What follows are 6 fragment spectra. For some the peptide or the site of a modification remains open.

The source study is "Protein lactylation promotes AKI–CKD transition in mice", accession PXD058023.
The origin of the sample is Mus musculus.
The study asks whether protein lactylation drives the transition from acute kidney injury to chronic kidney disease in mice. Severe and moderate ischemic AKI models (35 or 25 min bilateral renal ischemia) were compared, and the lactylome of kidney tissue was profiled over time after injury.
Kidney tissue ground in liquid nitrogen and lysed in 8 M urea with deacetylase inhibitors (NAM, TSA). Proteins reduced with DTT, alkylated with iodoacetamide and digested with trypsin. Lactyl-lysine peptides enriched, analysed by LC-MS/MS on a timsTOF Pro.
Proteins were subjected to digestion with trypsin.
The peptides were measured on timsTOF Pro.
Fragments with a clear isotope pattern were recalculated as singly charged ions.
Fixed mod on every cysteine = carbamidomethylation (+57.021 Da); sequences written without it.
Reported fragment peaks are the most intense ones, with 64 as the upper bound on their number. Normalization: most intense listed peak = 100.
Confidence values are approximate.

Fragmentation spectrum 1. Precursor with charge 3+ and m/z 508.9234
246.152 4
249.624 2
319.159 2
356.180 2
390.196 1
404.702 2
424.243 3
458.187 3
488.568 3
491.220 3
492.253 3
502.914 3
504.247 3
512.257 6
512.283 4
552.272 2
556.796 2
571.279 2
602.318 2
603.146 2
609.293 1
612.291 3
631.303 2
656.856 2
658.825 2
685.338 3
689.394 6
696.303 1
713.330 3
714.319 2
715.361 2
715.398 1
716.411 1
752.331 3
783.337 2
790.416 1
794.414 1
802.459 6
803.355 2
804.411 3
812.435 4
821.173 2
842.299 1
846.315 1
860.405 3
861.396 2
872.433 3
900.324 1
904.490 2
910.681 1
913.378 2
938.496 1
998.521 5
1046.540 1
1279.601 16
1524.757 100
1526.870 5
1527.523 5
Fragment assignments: 246.152 -> y2 +AR; 249.624 -> y4++ +HD; 612.291 -> y5 +N; 713.330 -> y6 +T; 860.405 -> y7 +F; 658.825 -> y10++ +K(+86.04)EL; 552.272 -> b4; 812.435 -> b6 +LF; 1279.601 -> b10; 696.303 -> y6-NH3; 685.338 -> y11-H2O++; 794.414 -> b6-H2O; 631.303 -> b10-H2O++; 502.914 -> precursor-H2O+++; 1524.757 -> precursor
Ranking:
  HAK(+86.04)ELFTNHDAR, probability 0.85
Calculated monoisotopic mass: 1523.7481 Da
Share of listed intensity explained: 59%
Cleavages seen: 7 of 11
Organism: Mus musculus

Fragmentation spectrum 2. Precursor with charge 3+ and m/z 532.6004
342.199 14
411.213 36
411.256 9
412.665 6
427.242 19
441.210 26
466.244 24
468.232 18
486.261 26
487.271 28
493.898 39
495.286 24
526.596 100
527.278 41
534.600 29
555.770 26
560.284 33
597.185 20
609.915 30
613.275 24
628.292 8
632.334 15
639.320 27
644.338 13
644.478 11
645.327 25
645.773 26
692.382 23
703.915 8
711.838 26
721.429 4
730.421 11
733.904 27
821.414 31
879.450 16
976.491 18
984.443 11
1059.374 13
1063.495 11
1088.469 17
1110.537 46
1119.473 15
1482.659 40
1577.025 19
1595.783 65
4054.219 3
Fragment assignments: nothing assigned
Ranking: no confident match

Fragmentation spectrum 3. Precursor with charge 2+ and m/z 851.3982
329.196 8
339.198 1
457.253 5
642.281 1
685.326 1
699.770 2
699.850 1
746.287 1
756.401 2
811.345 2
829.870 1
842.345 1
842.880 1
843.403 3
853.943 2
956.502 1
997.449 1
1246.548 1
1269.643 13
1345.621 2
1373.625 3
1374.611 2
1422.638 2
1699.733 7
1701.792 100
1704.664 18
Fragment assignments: 329.196 -> y3 +PGR; 457.253 -> y4 +Q; 756.401 -> y7 +DAL; 956.502 -> y8 +K(+72.02); 1269.643 -> y11 +PSE; 699.850 -> y12++ +E; 746.287 -> b7; 1373.625 -> b12; 1345.621 -> a12; 842.880 -> precursor-NH3++; 1701.792 -> precursor
Ranking:
  STDEPSEK(+72.02)DALQPGR, probability 0.40

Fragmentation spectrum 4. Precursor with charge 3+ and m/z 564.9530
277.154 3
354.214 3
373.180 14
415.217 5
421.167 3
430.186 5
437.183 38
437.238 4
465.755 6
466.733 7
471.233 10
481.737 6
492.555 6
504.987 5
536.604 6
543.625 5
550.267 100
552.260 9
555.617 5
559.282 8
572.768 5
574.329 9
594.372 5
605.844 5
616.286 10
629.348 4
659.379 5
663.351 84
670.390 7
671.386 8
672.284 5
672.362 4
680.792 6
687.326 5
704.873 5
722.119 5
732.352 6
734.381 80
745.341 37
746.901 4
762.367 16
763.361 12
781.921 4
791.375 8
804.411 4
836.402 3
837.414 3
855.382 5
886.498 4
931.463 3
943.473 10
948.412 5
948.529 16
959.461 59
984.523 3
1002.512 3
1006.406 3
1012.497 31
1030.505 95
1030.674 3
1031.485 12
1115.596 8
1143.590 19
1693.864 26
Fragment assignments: 437.183 -> y3 +DM(+15.99)R; 550.267 -> y4 +L; 663.351 -> y5 +L; 734.381 -> y6 +A; 948.529 -> y7 +K(+86.04); 616.286 -> b5; 745.341 -> b6 +E; 959.461 -> b7 +K(+86.04); 1030.505 -> b8 +A; 1143.590 -> b9 +L; 670.390 -> y6-CH4SO; 465.755 -> y7-H2O++; 471.233 -> b7-H2O++; 1012.497 -> b8-H2O; 1002.512 -> a8; 1115.596 -> a9; 543.625 -> precursor-CH4SO+++; 559.282 -> precursor-NH3+++; 277.154 -> internal YL; 415.217 -> internal EK(+86.04)A
Ranking:
  MAHYLEK(+86.04)ALLDM(+15.99)R, probability 0.90
Calculated monoisotopic mass: 1691.8375 Da
Share of listed intensity explained: 69%
Cleavages seen: 6 of 12
Organism: Mus musculus

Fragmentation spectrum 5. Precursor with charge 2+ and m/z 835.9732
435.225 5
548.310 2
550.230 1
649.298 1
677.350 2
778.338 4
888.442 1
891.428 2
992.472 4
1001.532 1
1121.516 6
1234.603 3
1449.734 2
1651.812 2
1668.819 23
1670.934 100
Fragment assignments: 888.442 -> y7; 1001.532 -> y8 +L; 1670.934 -> precursor
Ranking:
  K(+86.04)LKDVLLQVEDER, probability 0.40

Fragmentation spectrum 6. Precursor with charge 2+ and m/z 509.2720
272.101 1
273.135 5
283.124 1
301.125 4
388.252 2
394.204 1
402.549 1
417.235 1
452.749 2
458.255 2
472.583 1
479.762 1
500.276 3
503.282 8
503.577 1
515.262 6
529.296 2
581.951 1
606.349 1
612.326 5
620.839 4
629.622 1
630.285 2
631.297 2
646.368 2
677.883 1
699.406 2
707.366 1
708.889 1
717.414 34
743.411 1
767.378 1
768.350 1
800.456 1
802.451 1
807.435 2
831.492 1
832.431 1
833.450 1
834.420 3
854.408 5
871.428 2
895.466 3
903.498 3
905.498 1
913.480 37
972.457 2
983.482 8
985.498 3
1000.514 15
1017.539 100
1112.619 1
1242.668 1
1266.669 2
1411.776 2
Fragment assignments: 388.252 -> y4; 503.282 -> y5 +D; 717.414 -> y6 +K(+86.04); 903.498 -> y7 +W; 301.125 -> b2 +NW; 515.262 -> b3 +K(+86.04); 630.285 -> b4 +D; 871.428 -> b7 +AGL; 699.406 -> y6-H2O; 283.124 -> b2-H2O; 854.408 -> b7-NH3; 273.135 -> a2; 500.276 -> precursor-H2O++; 1017.539 -> precursor
Ranking:
  NWK(+86.04)DAGLK, probability 0.90
Calculated monoisotopic mass: 1016.5291 Da
Share of listed intensity explained: 59%
Cleavages seen: 5 of 7
Organism: Mus musculus